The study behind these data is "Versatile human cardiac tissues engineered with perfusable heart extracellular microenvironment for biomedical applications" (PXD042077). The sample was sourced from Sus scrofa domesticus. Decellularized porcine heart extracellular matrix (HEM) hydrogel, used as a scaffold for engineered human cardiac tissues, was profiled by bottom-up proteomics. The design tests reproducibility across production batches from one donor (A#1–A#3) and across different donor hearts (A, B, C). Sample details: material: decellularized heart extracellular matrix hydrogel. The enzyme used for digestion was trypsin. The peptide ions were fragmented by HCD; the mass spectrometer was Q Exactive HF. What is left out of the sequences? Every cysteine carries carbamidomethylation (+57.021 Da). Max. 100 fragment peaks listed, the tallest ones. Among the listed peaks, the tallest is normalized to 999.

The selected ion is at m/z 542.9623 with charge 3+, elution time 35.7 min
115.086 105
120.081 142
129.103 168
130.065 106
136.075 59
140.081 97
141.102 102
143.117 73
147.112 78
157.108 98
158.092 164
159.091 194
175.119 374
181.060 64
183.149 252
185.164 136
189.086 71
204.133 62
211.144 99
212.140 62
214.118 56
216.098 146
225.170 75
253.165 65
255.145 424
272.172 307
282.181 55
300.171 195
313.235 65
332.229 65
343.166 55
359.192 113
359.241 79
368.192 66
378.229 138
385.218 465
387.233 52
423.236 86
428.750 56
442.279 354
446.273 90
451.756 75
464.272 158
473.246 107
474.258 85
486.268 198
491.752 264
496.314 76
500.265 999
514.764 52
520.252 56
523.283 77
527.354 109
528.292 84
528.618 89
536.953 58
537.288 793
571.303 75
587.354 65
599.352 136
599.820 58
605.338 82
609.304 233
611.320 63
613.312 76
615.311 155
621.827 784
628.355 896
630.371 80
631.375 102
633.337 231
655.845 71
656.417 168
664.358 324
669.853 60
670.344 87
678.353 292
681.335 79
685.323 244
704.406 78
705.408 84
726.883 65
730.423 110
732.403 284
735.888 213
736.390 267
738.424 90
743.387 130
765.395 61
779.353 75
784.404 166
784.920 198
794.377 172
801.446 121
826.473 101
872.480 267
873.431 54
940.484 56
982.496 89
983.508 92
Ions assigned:
- 175.119: y1 +R
- 272.172: y2 +P
- 442.279: y4 +GL
- 628.355: y5 +W
- 743.387: y6 +D
- 514.764: y8²⁺ +RE
- 571.303: y9²⁺ +L
- 735.888: y12²⁺ +LDT
- 385.218: b3 +RLD
- 486.268: b4 +T
- 599.352: b5 +L
- 378.229: b6²⁺ +R
- 500.265: b8²⁺ +ED
- 678.353: b11²⁺ +WGL
- 726.883: b12²⁺ +P
- 157.108: y1-H2O
- 158.092: y1-NH3
- 255.145: y2-NH3
- 670.344: y11-H2O²⁺
- 253.165: b2-NH3
- 368.192: b3-NH3
- 738.424: b6-NH3
- 982.496: b8-NH3
- 491.752: b8-NH3²⁺
- 536.953: prec-H2O³⁺
- 537.288: prec-NH3³⁺
- 183.149: int LP-CO
- 211.144: int LP
- 159.091: immonium W
- 736.390: y12²⁺ isotope
- 983.508: b8-NH3 isotope
Match: RLDTLREDWGLPR (99%)
Chemical formula: C71H115N23O21 | Calculated monoisotopic mass: 1625.8638 Da | Precursor neutral mass: 1625.865 Da